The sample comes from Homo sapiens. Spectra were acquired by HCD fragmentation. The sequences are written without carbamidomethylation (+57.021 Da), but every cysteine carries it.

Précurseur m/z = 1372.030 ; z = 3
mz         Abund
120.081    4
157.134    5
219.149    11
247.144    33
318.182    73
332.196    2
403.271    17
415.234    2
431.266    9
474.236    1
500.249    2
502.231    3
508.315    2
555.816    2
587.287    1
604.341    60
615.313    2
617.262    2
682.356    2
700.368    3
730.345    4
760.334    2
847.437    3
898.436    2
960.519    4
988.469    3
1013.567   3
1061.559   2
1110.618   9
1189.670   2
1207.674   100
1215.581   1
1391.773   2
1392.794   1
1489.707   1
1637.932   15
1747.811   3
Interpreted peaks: 508.32 y4; 1013.57 y9; 1110.62 y10 +P; 555.82 y10++; 1207.67 y11 +P; 604.34 y11++; 1637.93 y15; 1189.67 y11-H2O; 500.25 b9-NH3++; 587.29 b11-NH3++; 219.15 internal VF-CO; 247.14 internal VF; 318.18 internal VFA; 332.20 internal FAI; 431.27 internal VFAI; 120.08 imm F
Best hit: RGLTFQQNASSMCVPDQDTAIRVFAIPPSFASIFLTK, probability 0.60
Observed mass: 4113.068 Da